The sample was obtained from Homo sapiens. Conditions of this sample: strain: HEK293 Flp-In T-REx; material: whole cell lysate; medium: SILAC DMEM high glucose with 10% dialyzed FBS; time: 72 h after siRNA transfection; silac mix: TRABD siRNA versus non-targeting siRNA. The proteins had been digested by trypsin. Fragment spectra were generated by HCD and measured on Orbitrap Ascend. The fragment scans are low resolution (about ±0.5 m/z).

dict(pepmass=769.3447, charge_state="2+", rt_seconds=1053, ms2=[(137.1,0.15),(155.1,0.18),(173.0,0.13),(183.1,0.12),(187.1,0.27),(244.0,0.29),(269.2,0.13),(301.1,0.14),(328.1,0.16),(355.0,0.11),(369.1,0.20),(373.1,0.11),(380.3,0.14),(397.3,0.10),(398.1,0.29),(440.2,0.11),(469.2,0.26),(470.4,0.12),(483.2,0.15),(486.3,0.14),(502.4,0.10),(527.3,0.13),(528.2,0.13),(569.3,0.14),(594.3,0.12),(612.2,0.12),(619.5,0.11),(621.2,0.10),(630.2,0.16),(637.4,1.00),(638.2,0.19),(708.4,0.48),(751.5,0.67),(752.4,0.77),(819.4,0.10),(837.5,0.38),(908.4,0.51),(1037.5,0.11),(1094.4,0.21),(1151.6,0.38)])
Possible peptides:
#1 EAGEGGEAEAPAAEGGK(+8) (0.99)
Modified residues: a heavy SILAC label on K17
Molecular formula: C55[13C]6H96N16[15N]2O28
Calculated monoisotopic mass: 1536.6783 Da
Precursor mass error: -2.3 ppm
Matched intensity: 59%
Cleavages seen: 11 of 16
Organism: Homo sapiens
Fragment assignments:
ion	m/z
y1-H2O	137.1
y1	155.1
a2	173.0
b2-H2O	183.1
y3	269.2
b4-H2O	369.1
y4-H2O	380.3
y4	398.1
y5	469.2
b6-H2O	483.2
b7-H2O	612.2
b7	630.2
y7	637.4
y7 isotope	638.2
y8	708.4
y9-H2O	819.4
y9	837.5
y10	908.4
y11	1037.5
y12	1094.4
y13	1151.6